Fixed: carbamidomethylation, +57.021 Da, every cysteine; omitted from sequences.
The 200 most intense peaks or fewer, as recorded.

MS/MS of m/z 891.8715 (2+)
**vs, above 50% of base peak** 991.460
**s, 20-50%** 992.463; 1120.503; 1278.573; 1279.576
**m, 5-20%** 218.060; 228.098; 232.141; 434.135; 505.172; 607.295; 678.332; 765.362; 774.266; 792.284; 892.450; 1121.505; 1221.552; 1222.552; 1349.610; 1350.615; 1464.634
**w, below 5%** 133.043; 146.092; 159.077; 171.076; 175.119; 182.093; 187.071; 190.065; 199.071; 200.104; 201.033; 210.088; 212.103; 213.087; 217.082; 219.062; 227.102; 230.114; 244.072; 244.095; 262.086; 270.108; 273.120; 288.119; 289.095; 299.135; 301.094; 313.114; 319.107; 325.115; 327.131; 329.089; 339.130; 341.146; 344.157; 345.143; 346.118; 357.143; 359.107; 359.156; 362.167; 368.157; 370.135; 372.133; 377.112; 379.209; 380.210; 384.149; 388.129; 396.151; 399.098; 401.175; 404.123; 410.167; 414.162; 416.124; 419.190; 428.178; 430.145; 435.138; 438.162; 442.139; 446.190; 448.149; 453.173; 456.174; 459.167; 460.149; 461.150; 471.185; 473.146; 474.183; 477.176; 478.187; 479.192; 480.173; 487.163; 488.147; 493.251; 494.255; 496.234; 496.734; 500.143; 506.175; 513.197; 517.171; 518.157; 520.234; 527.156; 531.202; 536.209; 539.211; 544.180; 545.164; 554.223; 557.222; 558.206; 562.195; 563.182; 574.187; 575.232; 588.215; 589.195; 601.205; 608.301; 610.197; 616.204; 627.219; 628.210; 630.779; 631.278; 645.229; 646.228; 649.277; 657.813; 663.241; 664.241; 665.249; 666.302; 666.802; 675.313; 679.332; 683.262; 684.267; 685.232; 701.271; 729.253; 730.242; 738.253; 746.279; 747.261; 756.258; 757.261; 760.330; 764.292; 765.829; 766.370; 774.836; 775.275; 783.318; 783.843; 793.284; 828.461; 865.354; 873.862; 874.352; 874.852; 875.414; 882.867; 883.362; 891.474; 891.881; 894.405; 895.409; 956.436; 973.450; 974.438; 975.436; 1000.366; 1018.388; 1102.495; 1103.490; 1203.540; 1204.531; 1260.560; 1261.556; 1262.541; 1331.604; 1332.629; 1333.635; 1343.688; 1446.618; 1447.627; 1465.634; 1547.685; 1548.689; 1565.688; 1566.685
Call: GCTDAGTEPESANNFGR
Probability: 99%
Elemental formula: C70H107N23O30S
Precursor mass error: +0.5 ppm
Intensity explained: 80%
Backbone bonds with an ion: 15 of 16
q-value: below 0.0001
Protein match: Killer protein of pyocin s3 (GPY51_13220, A0A6L9JLV3)
Protein's organism: Photorhabdus laumondii
Precursor neutral mass: 1781.728 Da
Labelled peaks: 175.119 y1, 232.141 y2, 379.209 y3, 493.251 y4, 607.295 y5, 678.332 y6, 765.362 y7, 894.405 y8, 991.460 y9, 496.234 y9++, 1120.503 y10, 1221.552 y11, 1278.573 y12, 1349.610 y13, 675.313 y13++, 1464.634 y14, 1565.688 y15, 218.060 b2, 319.107 b3, 434.135 b4, 505.172 b5, 562.195 b6, 663.241 b7, 792.284 b8, 1018.388 b10, 973.450 y9-H2O, 974.438 y9-NH3, 1102.495 y10-H2O, 1203.540 y11-H2O, 1260.560 y12-H2O, 630.779 y12-H2O++, 631.278 y12-NH3++, 1331.604 y13-H2O, 666.302 y13-H2O++, 1446.618 y14-H2O, 1547.685 y15-H2O, 774.836 y15-NH3++, 301.094 b3-H2O, 416.124 b4-H2O, 487.163 b5-H2O, 544.180 b6-H2O, 645.229 b7-H2O, 774.266 b8-H2O, 1000.366 b10-H2O, 190.065 a2, 477.176 a5, 764.292 a8, 882.867 parent-H2O++, 883.362 parent-NH3++, 891.881 parent++, 159.077 int GT, 187.071 int DA, 199.071 int TD-H2O, 212.103 int AGT-H2O, 217.082 int TD, 227.102 int EP, 230.114 int AGT, 244.072 int CT-H2O, 244.095 int DAG, 262.086 int CT, 270.108 int TDA-H2O, 273.120 int SAN, 288.119 int TDA, 345.143 int TDAG, 359.107 int CTD-H2O, 359.156 int AGTE, 377.112 int CTD, 448.149 int CTDA, 133.043 immonium C(cam), 219.062 b2 M+1, 380.210 y3 M+1, 435.138 b4 M+1, 478.187 a5 M+1, 494.255 y4 M+1, 496.734 y9++ M+1, 506.175 b5 M+1, 608.301 y5 M+1, 646.228 b7-H2O M+1, 664.241 b7 M+1, 666.802 y13-H2O++ M+1, 679.332 y6 M+1, 766.370 y7 M+1, 775.275 b8-H2O M+1, 793.284 b8 M+1, 895.409 y8 M+1, 975.436 y9-NH3 M+1, 992.463 y9 M+1, 1103.490 y10-H2O M+1, 1121.505 y10 M+1, 1204.531 y11-H2O M+1, 1222.552 y11 M+1, 1261.556 y12-H2O M+1, 1262.541 y12-H2O M+2, 1279.576 y12 M+1, 1350.615 y13 M+1, 1447.627 y14-H2O M+1, 1465.634 y14 M+1, 1548.689 y15-H2O M+1, 1566.685 y15 M+1

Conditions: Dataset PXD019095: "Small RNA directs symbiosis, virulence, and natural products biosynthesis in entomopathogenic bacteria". Organism of origin: Photorhabdus laumondii. The study examines how the Hfq-dependent small RNA ArcZ controls specialized metabolite production in entomopathogenic bacteria by base-pairing with the mRNA of the repressor HexA. Label-free proteomics of bacterial cell pellets was used alongside transcriptomics to describe the regulon. Digestion of the proteins employed trypsin. The peptides were measured on Q Exactive.